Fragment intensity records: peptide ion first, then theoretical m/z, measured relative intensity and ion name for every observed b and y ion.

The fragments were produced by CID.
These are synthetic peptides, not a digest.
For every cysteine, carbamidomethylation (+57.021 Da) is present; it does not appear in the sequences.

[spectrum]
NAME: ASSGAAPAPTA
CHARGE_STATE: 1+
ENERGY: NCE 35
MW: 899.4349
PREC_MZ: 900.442
mass,Relative intensity,ion
288.155,0.24,y3
374.167,0.02,b5
445.204,0.08,b6
456.245,1.00,y5
527.282,0.24,y6
542.257,0.06,b7
613.294,0.66,b8
655.341,0.04,y8
710.347,0.02,b9
742.373,0.16,y9
811.394,0.39,b10
829.405,0.07,y10

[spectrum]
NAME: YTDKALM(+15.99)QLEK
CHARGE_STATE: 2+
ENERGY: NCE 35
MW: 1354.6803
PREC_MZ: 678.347
mass,Relative intensity,ion
276.155,0.15,y2
380.145,0.08,b3
389.239,0.08,y3
488.778,0.31,y8^2+
508.240,0.15,b4
517.298,0.15,y4
546.292,0.42,y9^2+
579.277,0.23,b5
596.816,0.19,y10^2+
605.295,0.12,b10^2+
664.333,0.27,y5
692.361,0.12,b6
777.417,0.46,y6
839.397,0.12,b7
848.455,0.77,y7
967.455,0.12,b8
976.550,0.15,y8
1080.539,1.00,b9
1091.577,0.19,y9
1192.624,0.08,y10
1209.582,0.35,b10

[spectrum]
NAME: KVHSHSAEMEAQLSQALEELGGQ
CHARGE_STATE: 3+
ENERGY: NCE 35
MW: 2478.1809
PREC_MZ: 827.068
mass,Relative intensity,ion
261.119,0.03,y3
374.203,0.05,y4
438.720,0.04,b8^2+
503.246,0.04,y5
504.240,0.05,b9^2+
568.761,0.16,b10^2+
589.320,0.02,b5
604.280,0.16,b11^2+
632.289,0.07,y6
668.309,0.35,b12^2+
724.851,0.38,b13^2+
745.373,0.07,y7
747.390,0.02,b7
768.367,0.15,b14^2+
816.410,0.05,y8
867.915,0.23,b16^2+
876.432,0.02,b8
924.457,0.31,b17^2+
944.468,0.05,y9
988.978,0.33,b18^2+
1007.473,0.01,b9
1014.471,0.02,y19^2+
1031.500,0.19,y10
1053.500,0.49,b19^2+
1110.042,1.00,b20^2+
1126.516,0.05,y21^2+
1136.515,0.01,b10
1138.552,0.65,b21^2+
1144.584,0.10,y11
1167.063,0.77,b22^2+
1176.050,0.02,y22^2+
1272.643,0.04,y12
1343.680,0.05,y13
1472.723,0.01,y14

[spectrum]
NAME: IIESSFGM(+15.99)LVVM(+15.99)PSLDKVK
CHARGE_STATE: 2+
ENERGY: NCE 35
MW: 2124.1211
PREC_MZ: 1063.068
mass,Relative intensity,ion
786.472,1.00,y7
885.462,0.33,y16^2+
933.507,0.58,y8
949.984,0.25,y17^2+
994.491,0.08,b9
1032.576,0.92,y9
1093.560,0.17,b10
1131.644,0.33,y10
1192.628,0.25,b11
1244.728,0.17,y11
1339.664,0.33,b12
1448.785,0.25,y13
1595.854,0.08,y14

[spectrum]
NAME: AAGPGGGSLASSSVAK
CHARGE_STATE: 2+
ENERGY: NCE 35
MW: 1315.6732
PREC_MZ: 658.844
mass,Relative intensity,ion
354.177,0.06,b5
411.199,0.10,b6
425.237,0.06,y9^2+
491.282,0.03,y5
559.296,0.87,y13^2+
587.807,1.00,y14^2+
623.325,0.10,y15^2+
762.436,0.03,y8
849.468,0.06,y9
906.489,0.13,y10
963.511,0.13,y11
1020.532,0.06,y12
1099.538,0.03,b14
1170.575,0.03,b15

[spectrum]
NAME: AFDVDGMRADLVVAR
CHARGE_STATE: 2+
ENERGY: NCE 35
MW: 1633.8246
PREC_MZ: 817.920
mass,Relative intensity,ion
334.140,0.02,b3
345.224,0.02,y3
444.293,0.02,y4
544.306,1.00,y10^2+
557.377,0.31,y5
601.819,0.02,y11^2+
651.353,0.37,y12^2+
672.404,0.04,y6
708.867,0.04,y13^2+
743.441,0.10,y7
892.398,0.02,b8
963.435,0.01,b9
1078.462,0.27,b10
1191.546,0.03,b11
1290.615,0.05,b12
1389.683,0.03,b13
1460.720,0.06,b14

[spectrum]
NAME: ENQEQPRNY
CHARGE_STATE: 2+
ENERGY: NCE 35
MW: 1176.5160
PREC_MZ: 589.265
mass,Relative intensity,ion
244.093,0.01,b2
296.124,0.02,y2
372.151,0.02,b3
452.225,0.03,y3
467.723,0.03,y7^2+
498.728,0.05,b8^2+
501.194,0.04,b4
524.744,0.01,y8^2+
549.278,1.00,y4
629.253,0.13,b5
677.337,0.16,y5
806.379,0.07,y6
882.406,0.03,b7
934.438,0.03,y7

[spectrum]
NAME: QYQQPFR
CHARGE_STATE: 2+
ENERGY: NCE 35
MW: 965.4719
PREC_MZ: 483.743
mass,Relative intensity,ion
175.119,0.06,y1
274.153,0.01,y4^2+
292.129,0.09,b2
322.187,0.02,y2
338.182,0.07,y5^2+
419.240,1.00,y3
420.188,0.28,b3
547.299,0.22,y4
548.246,0.11,b4
675.357,0.13,y5
792.367,0.03,b6
838.421,0.02,y6

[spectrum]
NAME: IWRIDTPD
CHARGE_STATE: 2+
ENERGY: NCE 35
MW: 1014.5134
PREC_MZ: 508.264
mass,Relative intensity,ion
231.098,0.78,y2
300.171,0.08,b2
332.145,0.22,y3
393.219,0.02,b6^2+
441.745,0.19,b7^2+
451.722,0.01,y7^2+
456.272,0.09,b3
560.256,0.04,y5
569.356,0.06,b4
684.383,0.29,b5
716.357,0.23,y6
785.430,1.00,b6
902.437,0.07,y7

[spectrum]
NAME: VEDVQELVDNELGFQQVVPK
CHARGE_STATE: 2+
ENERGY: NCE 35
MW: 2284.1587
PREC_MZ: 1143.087
mass,Relative intensity,ion
343.234,0.15,y3
344.145,0.05,b3
442.302,0.06,y4
443.214,0.03,b4
570.361,0.15,y5
571.272,0.09,b5
572.822,0.01,y10^2+
687.357,0.01,y12^2+
698.420,0.26,y6
700.315,0.09,b6
813.399,0.21,b7
845.488,0.20,y7
857.954,0.01,y15^2+
902.509,1.00,y8
912.467,0.31,b8
971.518,0.03,y17^2+
1015.594,0.46,y9
1027.494,0.12,b9
1093.552,0.03,y19^2+
1258.679,0.31,y11
1270.580,0.24,b11
1373.706,0.90,y12
1383.664,0.31,b12
1440.685,0.09,b13
1472.774,0.40,y13
1585.858,0.14,y14
1587.754,0.21,b14
1714.901,0.10,y15
1715.812,0.18,b15
1842.960,0.02,y16
1843.871,0.07,b16
1942.939,0.31,b17

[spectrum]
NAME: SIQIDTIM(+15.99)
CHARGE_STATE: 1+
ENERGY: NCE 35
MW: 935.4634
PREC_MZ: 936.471
mass,Relative intensity,ion
329.182,0.04,b3
380.185,0.04,y3
442.266,0.06,b4
495.212,0.12,y4
557.293,0.12,b5
608.296,0.15,y5
658.341,0.43,b6
736.355,0.30,y6
771.425,1.00,b7

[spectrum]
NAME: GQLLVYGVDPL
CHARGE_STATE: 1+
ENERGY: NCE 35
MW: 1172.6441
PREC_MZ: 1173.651
mass,Relative intensity,ion
412.255,0.02,b4
511.324,0.14,b5
663.335,0.30,y6
674.387,0.30,b6
731.409,0.14,b7
762.403,0.06,y7
830.477,0.93,b8
875.487,0.02,y8
945.504,1.00,b9
988.571,0.02,y9
1042.557,0.03,b10

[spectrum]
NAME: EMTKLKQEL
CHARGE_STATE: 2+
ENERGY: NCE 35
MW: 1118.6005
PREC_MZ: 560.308
mass,Relative intensity,ion
259.153,0.03,y4^2+
261.145,0.14,y2
315.695,0.04,y5^2+
362.138,0.07,b3
366.210,0.02,b6^2+
379.742,0.11,y6^2+
389.203,0.18,y3
430.266,0.61,y7^2+
490.233,0.08,b4
494.760,1.00,b8^2+
495.786,0.56,y8^2+
517.298,0.70,y4
603.317,0.22,b5
630.382,0.61,y5
731.412,0.22,b6
758.477,0.30,y6
859.525,0.77,y7
988.513,0.05,b8
990.565,0.02,y8

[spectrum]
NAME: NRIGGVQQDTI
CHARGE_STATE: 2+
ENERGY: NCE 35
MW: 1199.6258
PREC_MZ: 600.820
mass,Relative intensity,ion
233.150,0.08,y2
271.151,0.16,b2
348.177,0.03,y3
384.235,0.14,b3
427.236,0.03,b8^2+
441.257,0.12,b4
476.235,0.15,y4
484.749,0.13,b9^2+
498.278,0.06,b5
535.273,1.00,b10^2+
543.799,0.04,y10^2+
703.362,0.02,y6
725.405,0.30,b7
760.384,0.04,y7
817.405,0.10,y8
853.464,0.22,b8
930.489,0.15,y9
968.491,0.18,b9
1069.538,0.02,b10